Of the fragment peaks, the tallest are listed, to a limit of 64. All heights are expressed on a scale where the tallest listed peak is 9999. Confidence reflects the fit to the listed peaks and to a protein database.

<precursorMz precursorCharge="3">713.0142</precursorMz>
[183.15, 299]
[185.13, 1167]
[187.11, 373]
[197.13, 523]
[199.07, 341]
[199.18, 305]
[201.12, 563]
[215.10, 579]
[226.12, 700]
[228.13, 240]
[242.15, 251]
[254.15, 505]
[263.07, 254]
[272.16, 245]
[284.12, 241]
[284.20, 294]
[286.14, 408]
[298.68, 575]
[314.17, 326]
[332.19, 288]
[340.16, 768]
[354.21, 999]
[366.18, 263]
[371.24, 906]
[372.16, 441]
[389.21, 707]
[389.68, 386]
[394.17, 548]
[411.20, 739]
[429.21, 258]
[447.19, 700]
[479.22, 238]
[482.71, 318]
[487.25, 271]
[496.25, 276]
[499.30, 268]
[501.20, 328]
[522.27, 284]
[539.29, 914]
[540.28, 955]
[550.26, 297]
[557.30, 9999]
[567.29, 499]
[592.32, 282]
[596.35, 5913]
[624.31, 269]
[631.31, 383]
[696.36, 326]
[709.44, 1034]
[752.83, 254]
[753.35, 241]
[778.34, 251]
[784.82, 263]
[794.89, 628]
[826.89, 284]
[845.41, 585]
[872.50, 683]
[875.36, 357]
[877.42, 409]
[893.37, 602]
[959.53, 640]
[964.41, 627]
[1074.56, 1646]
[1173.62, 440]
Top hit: QIM(ox)ELM(ox)DAVDSYIPQPVR (99%)
PTMs: oxidation on M3 and oxidation on M6
Monoisotopic mass: 2136.0231 Da
Precursor mass error: -1.1 ppm
Explained intensity: 38%
Source protein: Elongation factor Tu (tuf, Q8KAH0)
Fragment annotation:
371.24 → y3
499.30 → y4
596.35 → y5
298.68 → y5 2+
709.44 → y6
872.50 → y7
959.53 → y8
1074.56 → y9
1173.62 → y10
242.15 → b2
631.31 → b5
778.34 → b6
893.37 → b7
964.41 → b8
354.21 → y3-NH3
372.16 → b3-NH3
501.20 → b4-NH3
875.36 → b7-H2O
286.14 → internal-DAV
447.19 → internal-LM(ox)DA

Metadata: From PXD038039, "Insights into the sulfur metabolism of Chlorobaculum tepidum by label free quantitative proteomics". The sample was obtained from Chlorobaculum tepidum TLS. Conditions of this sample: material: whole cell lysate; time: 20 hours post incubation. The digestion used trypsin. Fragmentation was done with HCD.